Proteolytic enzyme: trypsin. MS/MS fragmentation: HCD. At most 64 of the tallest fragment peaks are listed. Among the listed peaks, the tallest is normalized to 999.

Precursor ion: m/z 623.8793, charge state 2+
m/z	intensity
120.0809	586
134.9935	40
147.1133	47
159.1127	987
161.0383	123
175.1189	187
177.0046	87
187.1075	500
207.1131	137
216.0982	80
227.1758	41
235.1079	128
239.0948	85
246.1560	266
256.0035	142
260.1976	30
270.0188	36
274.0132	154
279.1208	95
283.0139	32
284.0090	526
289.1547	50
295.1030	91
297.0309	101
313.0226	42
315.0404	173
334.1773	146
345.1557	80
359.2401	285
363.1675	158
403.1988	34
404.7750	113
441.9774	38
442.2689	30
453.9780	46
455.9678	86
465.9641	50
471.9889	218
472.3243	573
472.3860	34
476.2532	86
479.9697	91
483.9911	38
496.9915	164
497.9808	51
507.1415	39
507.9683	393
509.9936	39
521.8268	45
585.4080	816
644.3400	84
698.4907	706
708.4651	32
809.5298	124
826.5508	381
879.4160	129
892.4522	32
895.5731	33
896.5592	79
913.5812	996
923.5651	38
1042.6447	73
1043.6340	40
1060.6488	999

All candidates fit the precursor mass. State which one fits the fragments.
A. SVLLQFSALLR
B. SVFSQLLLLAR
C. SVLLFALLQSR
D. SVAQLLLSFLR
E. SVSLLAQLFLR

SVFSQLLLLAR, choice B.

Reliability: 0.99
Peak labels: [(120.0809, "immonium F"), (159.1127, "a2"), (175.1189, "y1"), (187.1075, "b2"), (207.1131, "internal FS-CO"), (216.0982, "internal SQ"), (227.1758, "internal LL"), (235.1079, "internal FS"), (246.1560, "y2"), (334.1773, "b3"), (345.1557, "internal FSQ-H2O"), (359.2401, "y3"), (363.1675, "internal FSQ"), (403.1988, "b4-H2O"), (442.2689, "internal SQLL"), (472.3243, "y4"), (476.2532, "internal FSQL"), (521.8268, "y9-H2O²⁺"), (585.4080, "y5"), (644.3400, "b6-H2O"), (698.4907, "y6"), (809.5298, "y7-NH3"), (826.5508, "y7"), (895.5731, "y8-H2O"), (896.5592, "y8-NH3"), (913.5812, "y8"), (1042.6447, "y9-H2O"), (1043.6340, "y9-NH3"), (1060.6488, "y9")]